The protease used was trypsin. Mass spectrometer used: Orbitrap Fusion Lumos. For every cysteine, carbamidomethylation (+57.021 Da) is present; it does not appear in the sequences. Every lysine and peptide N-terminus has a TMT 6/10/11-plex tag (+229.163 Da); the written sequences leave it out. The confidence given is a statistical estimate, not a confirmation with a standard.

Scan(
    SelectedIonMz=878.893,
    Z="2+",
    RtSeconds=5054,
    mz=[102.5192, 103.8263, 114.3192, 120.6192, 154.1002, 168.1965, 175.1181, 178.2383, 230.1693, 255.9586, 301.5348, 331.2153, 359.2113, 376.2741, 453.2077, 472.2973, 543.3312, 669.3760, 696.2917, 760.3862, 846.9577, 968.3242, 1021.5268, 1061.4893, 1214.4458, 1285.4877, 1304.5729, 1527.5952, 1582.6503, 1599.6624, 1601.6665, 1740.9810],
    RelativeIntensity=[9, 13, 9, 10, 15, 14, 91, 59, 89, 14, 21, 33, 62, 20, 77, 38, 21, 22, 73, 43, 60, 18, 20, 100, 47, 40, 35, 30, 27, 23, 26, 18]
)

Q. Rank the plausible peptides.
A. ELAGCWDQDYDR
ID confidence: high

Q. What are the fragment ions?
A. 175.1181: y1 +R, 453.2077: y3 +YD, 696.2917: y5 +QD, 1214.4458: y9, 1285.4877: y10 +A, 359.2113: b1 +E, 472.2973: b2 +L, 543.3312: b3 +A, 760.3862: b5 +GC, 1061.4893: b7 +WD, 1304.5729: b9 +QD, 1582.6503: b11 +YD, 331.2153: a1, 230.1693: cleaved tag

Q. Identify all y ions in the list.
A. y1, y3, y5, y9 and y10.

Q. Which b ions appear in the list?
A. b1, b2, b3, b5, b7, b9 and b11.

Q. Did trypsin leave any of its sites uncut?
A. Missed sites: 0.

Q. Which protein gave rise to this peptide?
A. Toll-like receptor 9 (TWF2, A0ABI8A3K9), residues 44 to 55.